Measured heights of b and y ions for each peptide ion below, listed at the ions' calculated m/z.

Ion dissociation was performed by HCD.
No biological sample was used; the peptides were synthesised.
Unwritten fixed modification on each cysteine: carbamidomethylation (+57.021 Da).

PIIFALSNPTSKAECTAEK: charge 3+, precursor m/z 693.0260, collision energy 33
<peaks>
147.113 = 11 y1
211.144 = 100 b2
276.155 = 8 y2
324.228 = 25 b3
347.193 = 5 y3
448.240 = 5 y4
471.297 = 6 b4
512.242 = 1 y9^2+
542.334 = 7 b5
608.271 = 11 y5
611.293 = 28 y11^2+
655.418 = 3 b6
668.314 = 11 y12^2+
711.830 = 20 y13^2+
737.313 = 10 y6
742.450 = 2 b7
768.372 = 20 y14^2+
803.891 = 49 y15^2+
808.351 = 21 y7
815.419 = 4 b15^2+
877.425 = 45 y16^2+
933.967 = 39 y17^2+
936.445 = 8 y8
990.509 = 5 y18^2+
1023.478 = 13 y9
1124.525 = 7 y10
1221.578 = 41 y11
1335.621 = 7 y12
1422.653 = 11 y13
1606.774 = 1 y15
</peaks>

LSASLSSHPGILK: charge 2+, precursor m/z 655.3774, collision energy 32
<peaks>
147.113 = 19 y1
201.123 = 36 b2
260.197 = 21 y2
272.160 = 7 b3
359.193 = 19 b4
373.281 = 3 y3
376.227 = 1 y7^2+
419.743 = 9 y8^2+
430.302 = 7 y4
472.277 = 3 b5
476.285 = 12 y9^2+
519.801 = 31 y10^2+
527.355 = 100 y5
555.319 = 36 y11^2+
559.309 = 1 b6
598.835 = 39 y12^2+
664.414 = 18 y6
751.446 = 30 y7
783.400 = 8 b8
838.478 = 92 y8
937.474 = 5 b10
951.562 = 34 y9
1038.594 = 41 y10
1050.558 = 12 b11
1109.631 = 27 y11
1163.642 = 6 b12
1196.663 = 14 y12
</peaks>

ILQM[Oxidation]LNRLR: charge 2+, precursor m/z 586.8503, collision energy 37
<peaks>
175.119 = 100 y1
227.175 = 31 b2
288.203 = 20 y2
336.219 = 8 y5^2+
355.234 = 16 b3
444.304 = 4 y3
473.766 = 5 y7^2+
530.308 = 7 y8^2+
558.347 = 7 y4
671.431 = 8 y5
885.497 = 5 b7
</peaks>

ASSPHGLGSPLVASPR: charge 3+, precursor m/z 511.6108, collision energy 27
<peaks>
159.076 = 3 b2
175.119 = 2 y1
265.158 = 8 y5^2+
272.172 = 4 y2
359.204 = 27 y3
370.227 = 29 y7^2+
397.693 = 3 b9^2+
430.241 = 100 y4
446.220 = 28 b10^2+
502.762 = 14 b11^2+
529.309 = 94 y5
552.296 = 5 b12^2+
587.814 = 1 b13^2+
595.836 = 5 y12^2+
642.393 = 16 y6
644.362 = 2 y13^2+
650.326 = 3 b7
687.878 = 3 y14^2+
707.347 = 4 b8
731.394 = 3 y15^2+
739.446 = 7 y7
794.379 = 32 b9
1004.516 = 33 b11
</peaks>

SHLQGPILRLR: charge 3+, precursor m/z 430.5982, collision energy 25
<peaks>
175.119 = 2 y1
225.098 = 32 b2
338.182 = 8 b3
412.777 = 12 y7^2+
466.241 = 2 b4
476.806 = 33 y8^2+
523.262 = 2 b5
533.348 = 100 y9^2+
601.878 = 1 y10^2+
</peaks>

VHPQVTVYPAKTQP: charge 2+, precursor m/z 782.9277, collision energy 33
<peaks>
116.071 = 5 y1
237.135 = 100 b2
244.129 = 3 y2
334.187 = 1 b3
345.177 = 4 y3
462.246 = 6 b4
473.272 = 6 y4
544.309 = 2 y5
552.308 = 2 y10^2+
561.314 = 8 b5
641.362 = 21 y6
661.367 = 4 b12^2+
662.362 = 5 b6
664.864 = 7 y12^2+
725.396 = 4 b13^2+
761.430 = 10 b7
804.425 = 11 y7
903.493 = 2 y8
924.494 = 17 b8
1004.541 = 6 y9
1092.584 = 6 b10
1103.609 = 7 y10
1220.679 = 1 b11
1231.668 = 2 y11
1328.721 = 18 y12
</peaks>

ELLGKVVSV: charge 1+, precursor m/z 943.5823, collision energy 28
<peaks>
243.134 = 17 b2
356.218 = 11 b3
413.239 = 9 b4
531.350 = 8 y5
541.334 = 29 b5
588.372 = 14 y6
640.403 = 100 b6
701.456 = 9 y7
739.471 = 77 b7
814.540 = 2 y8
826.503 = 22 b8
</peaks>

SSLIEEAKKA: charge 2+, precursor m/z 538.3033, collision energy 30
<peaks>
175.071 = 22 b2
218.150 = 25 y2
288.155 = 52 b3
338.187 = 2 y6^2+
346.245 = 11 y3
394.729 = 14 y7^2+
401.239 = 12 b4
417.282 = 16 y4
451.271 = 51 y8^2+
493.779 = 4 b9^2+
494.787 = 24 y9^2+
530.282 = 6 b5
546.325 = 25 y5
659.325 = 3 b6
675.367 = 100 y6
730.362 = 4 b7
788.451 = 78 y7
901.535 = 21 y8
</peaks>